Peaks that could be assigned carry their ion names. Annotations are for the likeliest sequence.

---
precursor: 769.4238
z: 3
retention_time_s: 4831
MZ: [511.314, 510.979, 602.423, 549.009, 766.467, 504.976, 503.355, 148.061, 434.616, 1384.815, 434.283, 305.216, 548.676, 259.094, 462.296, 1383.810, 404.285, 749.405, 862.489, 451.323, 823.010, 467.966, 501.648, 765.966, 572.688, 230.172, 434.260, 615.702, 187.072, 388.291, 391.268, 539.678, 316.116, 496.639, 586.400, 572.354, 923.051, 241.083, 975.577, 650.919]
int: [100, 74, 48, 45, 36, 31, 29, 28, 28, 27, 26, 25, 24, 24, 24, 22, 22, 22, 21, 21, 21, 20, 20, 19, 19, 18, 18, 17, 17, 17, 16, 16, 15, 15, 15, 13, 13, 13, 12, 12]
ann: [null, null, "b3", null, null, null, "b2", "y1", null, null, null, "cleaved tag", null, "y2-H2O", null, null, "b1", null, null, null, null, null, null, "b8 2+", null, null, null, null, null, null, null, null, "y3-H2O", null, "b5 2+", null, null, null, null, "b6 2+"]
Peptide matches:
1. (tmtpro)-VVVHK(tmtpro)ETELAEEGEE [secure]
Formula: C88[13C]14H166N20[15N]4O35 | Calculated mass: 2305.2299 Da | Mass error: +8.5 ppm | Intensity explained: 24% | Bonds covered: 7 of 14 | Protein: Band 4.1-like protein 2 (Epb41l2, O70318) | Protein's organism: Mus musculus | Neutral mass: 2305.250 Da | Order not fixed by the main ion series: H4-K5, T7-E8, L9-E14

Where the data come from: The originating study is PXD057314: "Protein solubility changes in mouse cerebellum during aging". Species of origin: Mus musculus. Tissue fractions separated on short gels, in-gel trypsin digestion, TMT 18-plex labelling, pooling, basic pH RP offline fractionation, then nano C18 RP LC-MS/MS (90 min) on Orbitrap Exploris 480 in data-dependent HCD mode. Recorded for this sample: run type: fraction series; material: cerebellum; fraction: 64. Digest: trypsin. Spectra were recorded on Orbitrap Exploris 480 using HCD fragmentation.